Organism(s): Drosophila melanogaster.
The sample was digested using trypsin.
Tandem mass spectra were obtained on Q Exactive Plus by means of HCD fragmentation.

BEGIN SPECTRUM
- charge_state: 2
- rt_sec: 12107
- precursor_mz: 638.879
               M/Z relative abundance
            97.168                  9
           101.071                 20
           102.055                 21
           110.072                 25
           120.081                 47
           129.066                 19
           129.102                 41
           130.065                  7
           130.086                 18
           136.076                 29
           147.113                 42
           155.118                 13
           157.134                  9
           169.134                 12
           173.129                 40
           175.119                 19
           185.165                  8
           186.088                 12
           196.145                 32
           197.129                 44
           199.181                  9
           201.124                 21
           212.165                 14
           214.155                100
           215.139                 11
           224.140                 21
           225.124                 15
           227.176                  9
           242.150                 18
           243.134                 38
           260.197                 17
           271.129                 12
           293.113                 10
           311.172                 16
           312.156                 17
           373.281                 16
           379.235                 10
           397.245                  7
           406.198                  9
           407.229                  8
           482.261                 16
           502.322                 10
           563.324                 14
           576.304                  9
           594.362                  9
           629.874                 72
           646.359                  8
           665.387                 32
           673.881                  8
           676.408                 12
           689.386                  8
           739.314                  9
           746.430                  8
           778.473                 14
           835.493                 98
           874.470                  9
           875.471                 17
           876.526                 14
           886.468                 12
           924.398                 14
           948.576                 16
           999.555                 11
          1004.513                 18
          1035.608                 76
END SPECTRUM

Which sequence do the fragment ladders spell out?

The precursor ion (m/z 638.879, charge 2+) has a neutral mass of 1275.743 Da.

y ions: C-terminus first, starting mass water plus a proton (19.018):
y1 147.113: +128.095 = K
y2 260.197: +113.084 = L/I
y3 373.281: +113.084 = L/I
y4 502.322: +129.041 = E
y5 665.387: +163.065 = Y
y6 778.473: +113.086 = L/I
y7 835.493: +57.020 = G
y8 948.576: +113.083 = L/I
y9 1035.608: +87.032 = S
Final y -> MH+: 241.14 = perhaps L/I + Q (order unknown)

Putting the steps together: [241.14 Da]SLGLYELLK. This is not a full sequence. L = Leu or Ile.

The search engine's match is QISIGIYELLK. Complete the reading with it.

QI weighs 241.143, for the gap of 241.14.
Total: 1275.744 Da calculated, 1275.743 Da from the precursor.

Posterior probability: 99%
Fragment assignments: 101.071 = a1 | 102.055 = immonium E | 129.102 = y1-18 | 130.086 = y1-17 | 136.076 = immonium Y | 147.113 = y1 | 173.129 = int. IS-28 | 199.181 = int. LL-28 | 201.124 = int. IS | 214.155 = a2 | 215.139 = int. EL-28 | 224.140 = b2-18 | 225.124 = b2-17 | 227.176 = int. LL | 242.150 = b2 | 243.134 = int. EL | 260.197 = y2 | 293.113 = int. YE | 311.172 = b3-18 | 312.156 = b3-17 | 373.281 = y3 | 406.198 = int. IYE | 482.261 = b5-17 | 502.322 = y4 | 594.362 = b6-18 | 629.874 = precursor-18^2 | 665.387 = y5 | 778.473 = y6 | 835.493 = y7 | 886.468 = b8-18 | 948.576 = y8 | 999.555 = b9-18 | 1035.608 = y9